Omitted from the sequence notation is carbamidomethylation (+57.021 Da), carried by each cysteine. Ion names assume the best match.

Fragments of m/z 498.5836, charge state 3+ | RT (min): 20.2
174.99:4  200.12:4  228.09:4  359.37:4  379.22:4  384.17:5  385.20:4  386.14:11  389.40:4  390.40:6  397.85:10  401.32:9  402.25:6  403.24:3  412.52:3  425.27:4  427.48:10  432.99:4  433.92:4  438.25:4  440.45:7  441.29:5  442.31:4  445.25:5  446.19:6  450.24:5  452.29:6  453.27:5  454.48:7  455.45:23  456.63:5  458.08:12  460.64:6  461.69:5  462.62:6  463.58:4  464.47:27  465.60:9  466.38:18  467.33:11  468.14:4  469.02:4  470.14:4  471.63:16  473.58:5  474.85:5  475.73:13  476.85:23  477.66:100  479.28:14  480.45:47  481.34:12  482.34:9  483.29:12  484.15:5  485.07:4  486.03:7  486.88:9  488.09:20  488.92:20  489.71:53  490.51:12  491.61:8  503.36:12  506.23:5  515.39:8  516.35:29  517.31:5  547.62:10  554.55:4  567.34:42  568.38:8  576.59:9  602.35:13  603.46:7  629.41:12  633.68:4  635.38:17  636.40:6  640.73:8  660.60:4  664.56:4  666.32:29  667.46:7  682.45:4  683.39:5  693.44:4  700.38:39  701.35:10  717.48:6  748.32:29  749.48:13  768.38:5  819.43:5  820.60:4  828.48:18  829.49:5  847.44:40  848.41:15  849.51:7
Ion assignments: 379.22: y3, 384.17: b3-NH3, 397.85: y7(2+), 401.32: b3, 455.45: b8-H2O(2+), 464.47: b8(2+), 466.38: y4, 489.71: y9(2+), 516.35: b4, 517.31: b4 iso1, 547.62: y10(2+), 567.34: y5, 568.38: y5 iso1, 629.41: b5, 666.32: y6, 667.46: y6 iso1, 700.38: b6, 701.35: b6 iso1, 828.48: b7, 829.49: b7 iso1
Putative peptide: REDDIAKVTSGM[Oxidation]R
Certainty: 0.99
Runners-up: none
Calculated mass: 1492.7304 Da | Mass error: -0.9 ppm | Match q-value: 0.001 | Stretches of unproven order: R1-D3, G11-R13

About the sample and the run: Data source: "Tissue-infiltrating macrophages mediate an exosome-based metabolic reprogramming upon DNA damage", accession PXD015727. Sample organism: Mus musculus. Sample details: run type: fraction series; material: bone marrow-derived macrophage conditioned medium; medium: serum-free medium; time: 24 hours culture; extract: SDS-PAGE gel slices, in-gel trypsin digest. Cleavage enzyme: trypsin. The mass spectrometer was LTQ Orbitrap. Expect fragment mass errors of up to 0.5 m/z.